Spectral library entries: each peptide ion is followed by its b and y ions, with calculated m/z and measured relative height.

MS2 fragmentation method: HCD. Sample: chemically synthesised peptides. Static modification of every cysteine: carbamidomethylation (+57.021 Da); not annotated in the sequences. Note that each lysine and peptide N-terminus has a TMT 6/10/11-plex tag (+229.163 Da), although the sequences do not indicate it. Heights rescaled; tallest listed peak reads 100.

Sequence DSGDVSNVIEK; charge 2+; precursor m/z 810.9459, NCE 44
1) m/z 345.1971, Int. 32 "b1+"
2) m/z 376.2757, Int. 38 "y1+"
3) m/z 432.2292, Int. 10 "b2+"
4) m/z 489.2506, Int. 7 "b3+"
5) m/z 505.3183, Int. 25 "y2+"
6) m/z 604.2776, Int. 100 "b4+"
7) m/z 618.4024, Int. 21 "y3+"
8) m/z 703.3460, Int. 18 "b5+"
9) m/z 717.4708, Int. 7 "y4+"
10) m/z 790.3781, Int. 17 "b6+"
11) m/z 831.5137, Int. 3 "y5+"
12) m/z 904.4210, Int. 42 "b7+"
13) m/z 918.5458, Int. 6 "y6+"
14) m/z 1003.4894, Int. 15 "b8+"
15) m/z 1017.6142, Int. 5 "y7+"
16) m/z 1116.5735, Int. 4 "b9+"
17) m/z 1245.6160, Int. 2 "b10+"
18) m/z 1276.6946, Int. 2 "y10+"

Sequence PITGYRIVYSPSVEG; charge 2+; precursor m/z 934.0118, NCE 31
1) m/z 304.1503, Int. 3 "y3+"
2) m/z 440.3070, Int. 21 "b2+"
3) m/z 488.2351, Int. 28 "y5+"
4) m/z 515.8160, Int. 4 "b7++"
5) m/z 541.3547, Int. 12 "b3+"
6) m/z 565.3502, Int. 11 "b8++"
7) m/z 575.2672, Int. 11 "y6+"
8) m/z 598.3762, Int. 9 "b4+"
9) m/z 646.8818, Int. 13 "b9++"
10) m/z 690.3979, Int. 29 "b10++"
11) m/z 738.9243, Int. 6 "b11++"
12) m/z 761.4395, Int. 5 "b5+"
13) m/z 782.4402, Int. 66 "b12++"
14) m/z 831.9745, Int. 61 "b13++"
15) m/z 896.4958, Int. 100 "b14++"
16) m/z 1106.5841, Int. 5 "y10+"
17) m/z 1129.6931, Int. 7 "b8+"
18) m/z 1292.7565, Int. 8 "b9+"
19) m/z 1379.7885, Int. 19 "b10+"
20) m/z 1427.7166, Int. 17 "y13+"

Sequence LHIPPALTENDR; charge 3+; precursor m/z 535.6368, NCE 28
1) m/z 175.1190, Int. 3 "y1+"
2) m/z 240.6602, Int. 2 "b2++"
3) m/z 297.2023, Int. 5 "b3++"
4) m/z 343.2543, Int. 3 "b1+"
5) m/z 345.7286, Int. 6 "b4++"
6) m/z 404.1888, Int. 1 "y3+"
7) m/z 429.7736, Int. 3 "b6++"
8) m/z 458.2302, Int. 10 "y8++"
9) m/z 480.3132, Int. 32 "b2+"
10) m/z 486.3156, Int. 1 "b7++"
11) m/z 506.7565, Int. 100 "y9++"
12) m/z 533.2314, Int. 2 "y4+"
13) m/z 593.3973, Int. 43 "b3+"
14) m/z 634.2791, Int. 6 "y5+"
15) m/z 747.3632, Int. 4 "y6+"
16) m/z 818.4003, Int. 4 "y7+"
17) m/z 915.4531, Int. 15 "y8+"
18) m/z 1012.5058, Int. 6 "y9+"

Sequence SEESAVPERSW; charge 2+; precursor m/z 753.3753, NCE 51
1) m/z 205.0972, Int. 16 "y1+"
2) m/z 292.1292, Int. 16 "y2+"
3) m/z 317.2022, Int. 32 "b1+"
4) m/z 446.2448, Int. 46 "b2+"
5) m/z 448.2303, Int. 10 "y3+"
6) m/z 575.2874, Int. 94 "b3+"
7) m/z 662.3195, Int. 100 "b4+"
8) m/z 674.3256, Int. 5 "y5+"
9) m/z 733.3566, Int. 31 "b5+"
10) m/z 832.4250, Int. 5 "b6+"
11) m/z 931.4632, Int. 2 "y8+"

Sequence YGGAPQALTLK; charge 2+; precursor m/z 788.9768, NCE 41
1) m/z 376.2757, Int. 84 "y1+"
2) m/z 393.2336, Int. 35 "b1+"
3) m/z 450.2550, Int. 25 "b2+"
4) m/z 489.3598, Int. 41 "y2+"
5) m/z 507.2765, Int. 85 "b3+"
6) m/z 578.3136, Int. 100 "b4+"
7) m/z 590.4075, Int. 48 "y3+"
8) m/z 675.3663, Int. 7 "b5+"
9) m/z 703.4915, Int. 22 "y4+"
10) m/z 774.5287, Int. 22 "y5+"
11) m/z 803.4249, Int. 42 "b6+"
12) m/z 874.4620, Int. 39 "b7+"
13) m/z 902.5872, Int. 5 "y6+"
14) m/z 987.5461, Int. 22 "b8+"
15) m/z 999.6400, Int. 39 "y7+"
16) m/z 1088.5938, Int. 12 "b9+"
17) m/z 1127.6986, Int. 2 "y9+"
18) m/z 1184.7201, Int. 11 "y10+"
19) m/z 1201.6779, Int. 3 "b10+"

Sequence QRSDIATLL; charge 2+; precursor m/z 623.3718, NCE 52
1) m/z 132.1019, Int. 3 "y1+"
2) m/z 245.1860, Int. 2 "y2+"
3) m/z 358.2288, Int. 10 "b1+"
4) m/z 358.6981, Int. 100 "b4++"
5) m/z 415.2401, Int. 5 "b5++"
6) m/z 450.7587, Int. 2 "b6++"
7) m/z 514.3299, Int. 2 "b2+"
8) m/z 601.3619, Int. 1 "b3+"
9) m/z 716.3889, Int. 13 "b4+"
10) m/z 829.4730, Int. 2 "b5+"

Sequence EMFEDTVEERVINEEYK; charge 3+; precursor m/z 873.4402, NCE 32
1) m/z 359.2128, Int. 29 "b1+"
2) m/z 376.2757, Int. 24 "y1+"
3) m/z 490.2533, Int. 18 "b2+"
4) m/z 539.3391, Int. 29 "y2+"
5) m/z 637.3217, Int. 6 "b3+"
6) m/z 640.3640, Int. 35 "y8++"
7) m/z 668.3817, Int. 24 "y3+"
8) m/z 704.8853, Int. 88 "y9++"
9) m/z 748.3505, Int. 18 "b10++"
10) m/z 766.3643, Int. 12 "b4+"
11) m/z 797.4243, Int. 12 "y4+"
12) m/z 869.4647, Int. 100 "y12++"
13) m/z 881.3912, Int. 59 "b5+"
14) m/z 911.4672, Int. 24 "y5+"
15) m/z 926.9781, Int. 12 "y13++"
16) m/z 975.9694, Int. 6 "b14++"
17) m/z 982.4389, Int. 12 "b6+"
18) m/z 991.4995, Int. 6 "y14++"
19) m/z 1024.5513, Int. 12 "y6+"
20) m/z 1040.4907, Int. 18 "b15++"
21) m/z 1065.0337, Int. 12 "y15++"
22) m/z 1081.5073, Int. 12 "b7+"
23) m/z 1123.6196, Int. 12 "y7+"
24) m/z 1130.5538, Int. 18 "y16++"
25) m/z 1210.5499, Int. 24 "b8+"

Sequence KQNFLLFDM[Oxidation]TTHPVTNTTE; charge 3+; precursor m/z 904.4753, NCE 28
1) m/z 148.0604, Int. 9 "y1+"
2) m/z 249.1081, Int. 26 "y2+"
3) m/z 350.1558, Int. 7 "y3+"
4) m/z 358.2470, Int. 5 "b2++"
5) m/z 415.2684, Int. 12 "b3++"
6) m/z 464.1987, Int. 5 "y4+"
7) m/z 488.8026, Int. 41 "b4++"
8) m/z 545.3447, Int. 82 "b5++"
9) m/z 565.2464, Int. 16 "y5+"
10) m/z 587.4281, Int. 4 "b1+"
11) m/z 601.8867, Int. 100 "b6++"
12) m/z 675.4209, Int. 45 "b7++"
13) m/z 732.9344, Int. 86 "b8++"
14) m/z 761.3676, Int. 96 "y7+"
15) m/z 806.4521, Int. 20 "b9++"
16) m/z 856.9760, Int. 14 "b10++"
17) m/z 907.4998, Int. 29 "b11++"
18) m/z 976.0292, Int. 63 "b12++"
19) m/z 999.4742, Int. 7 "y9+"
20) m/z 1074.0898, Int. 23 "b14++"
21) m/z 1089.6821, Int. 8 "b5+"
22) m/z 1124.6136, Int. 4 "b15++"
23) m/z 1181.6351, Int. 9 "b16++"
24) m/z 1202.7661, Int. 7 "b6+"
25) m/z 1232.1589, Int. 8 "b17++"
26) m/z 1247.5573, Int. 5 "y11+"
27) m/z 1362.5842, Int. 5 "y12+"
28) m/z 1509.6526, Int. 4 "y13+"

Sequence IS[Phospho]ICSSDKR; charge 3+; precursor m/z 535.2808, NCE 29
1) m/z 175.1190, Int. 7 "y1+"
2) m/z 266.6920, Int. 100 "y2++"
3) m/z 324.2055, Int. 3 "y3++"
4) m/z 343.2543, Int. 4 "b1+"
5) m/z 367.7216, Int. 2 "y4++"
6) m/z 411.2375, Int. 4 "y5++"
7) m/z 491.2529, Int. 6 "y6++"
8) m/z 510.2526, Int. 3 "b2+"
9) m/z 532.3768, Int. 1 "y2+"
10) m/z 547.7949, Int. 23 "y7++"
11) m/z 623.3367, Int. 1 "b3+"
12) m/z 715.3618, Int. 3 "b8++"
13) m/z 1072.4584, Int. 6 "b7+"

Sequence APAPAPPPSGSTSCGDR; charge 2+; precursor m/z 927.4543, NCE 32
1) m/z 175.1190, Int. 20 "y1+"
2) m/z 301.2073, Int. 100 "b1+"
3) m/z 347.1674, Int. 2 "y3+"
4) m/z 398.2601, Int. 8 "b2+"
5) m/z 469.2972, Int. 54 "b3+"
6) m/z 507.1980, Int. 2 "y4+"
7) m/z 512.2116, Int. 2 "y10++"
8) m/z 560.7380, Int. 11 "y11++"
9) m/z 566.3500, Int. 4 "b4+"
10) m/z 594.2300, Int. 2 "y5+"
11) m/z 609.2644, Int. 64 "y12++"
12) m/z 637.3871, Int. 70 "b5+"
13) m/z 644.7830, Int. 2 "y13++"
14) m/z 693.3093, Int. 12 "y14++"
15) m/z 695.2777, Int. 2 "y6+"
16) m/z 728.8279, Int. 2 "y15++"
17) m/z 734.4398, Int. 5 "b6+"
18) m/z 777.3543, Int. 27 "y16++"
19) m/z 782.3098, Int. 1 "y7+"
20) m/z 839.3312, Int. 3 "y8+"
21) m/z 1015.5774, Int. 1 "b9+"
22) m/z 1023.4160, Int. 9 "y10+"
23) m/z 1072.5989, Int. 1 "b10+"
24) m/z 1120.4688, Int. 19 "y11+"
25) m/z 1159.6309, Int. 1 "b11+"
26) m/z 1217.5215, Int. 76 "y12+"
27) m/z 1260.6786, Int. 1 "b12+"
28) m/z 1288.5586, Int. 6 "y13+"
29) m/z 1347.7106, Int. 1 "b13+"
30) m/z 1385.6115, Int. 41 "y14+"
31) m/z 1456.6486, Int. 5 "y15+"
32) m/z 1553.7013, Int. 59 "y16+"
33) m/z 1679.7897, Int. 6 "b16+"

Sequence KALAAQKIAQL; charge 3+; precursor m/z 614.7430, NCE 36
1) m/z 260.1605, Int. 13 "y2+"
2) m/z 294.2177, Int. 17 "b1++"
3) m/z 329.7362, Int. 45 "b2++"
4) m/z 331.1976, Int. 5 "y3+"
5) m/z 386.2783, Int. 100 "b3++"
6) m/z 421.7968, Int. 72 "b4++"
7) m/z 444.2816, Int. 3 "y4+"
8) m/z 457.3154, Int. 38 "b5++"
9) m/z 521.3447, Int. 43 "b6++"
10) m/z 587.4281, Int. 12 "b1+"
11) m/z 628.4004, Int. 5 "y10++"
12) m/z 658.4652, Int. 5 "b2+"
13) m/z 699.9736, Int. 55 "b7++"
14) m/z 756.5157, Int. 33 "b8++"
15) m/z 771.5493, Int. 8 "b3+"
16) m/z 792.0342, Int. 33 "b9++"
17) m/z 801.5396, Int. 18 "y5+"
18) m/z 856.0635, Int. 3 "b10++"
19) m/z 913.6235, Int. 10 "b5+"
20) m/z 929.5981, Int. 12 "y6+"
21) m/z 1000.6353, Int. 17 "y7+"
22) m/z 1041.6821, Int. 7 "b6+"
23) m/z 1071.6724, Int. 20 "y8+"
24) m/z 1184.7565, Int. 5 "y9+"
25) m/z 1255.7936, Int. 5 "y10+"

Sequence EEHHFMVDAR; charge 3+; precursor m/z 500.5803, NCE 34
1) m/z 175.1190, Int. 10 "y1+"
2) m/z 246.1561, Int. 100 "y2+"
3) m/z 313.1608, Int. 4 "b3++"
4) m/z 359.2128, Int. 9 "b1+"
5) m/z 361.1830, Int. 3 "y3+"
6) m/z 381.6902, Int. 41 "b4++"
7) m/z 438.2133, Int. 15 "y7++"
8) m/z 455.2245, Int. 20 "b5++"
9) m/z 460.2514, Int. 12 "y4+"
10) m/z 488.2554, Int. 36 "b2+"
11) m/z 506.7427, Int. 4 "y8++"
12) m/z 520.7447, Int. 8 "b6++"
13) m/z 570.2789, Int. 2 "b7++"
14) m/z 591.2919, Int. 29 "y5+"
15) m/z 625.3143, Int. 71 "b3+"
16) m/z 627.7924, Int. 14 "b8++"
17) m/z 738.3604, Int. 35 "y6+"
18) m/z 762.3732, Int. 4 "b4+"
19) m/z 875.4193, Int. 3 "y7+"

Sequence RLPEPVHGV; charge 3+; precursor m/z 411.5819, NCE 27
1) m/z 118.0863, Int. 3 "y1+"
2) m/z 175.1077, Int. 17 "y2+"
3) m/z 193.6393, Int. 2 "b1++"
4) m/z 250.1813, Int. 1 "b2++"
5) m/z 312.1666, Int. 8 "y3+"
6) m/z 363.2290, Int. 15 "b4++"
7) m/z 411.7554, Int. 17 "b5++"
8) m/z 461.2896, Int. 100 "b6++"
9) m/z 508.2878, Int. 4 "y5+"
10) m/z 529.8190, Int. 25 "b7++"
11) m/z 558.3298, Int. 6 "b8++"
12) m/z 725.4507, Int. 1 "b4+"
13) m/z 921.5719, Int. 3 "b6+"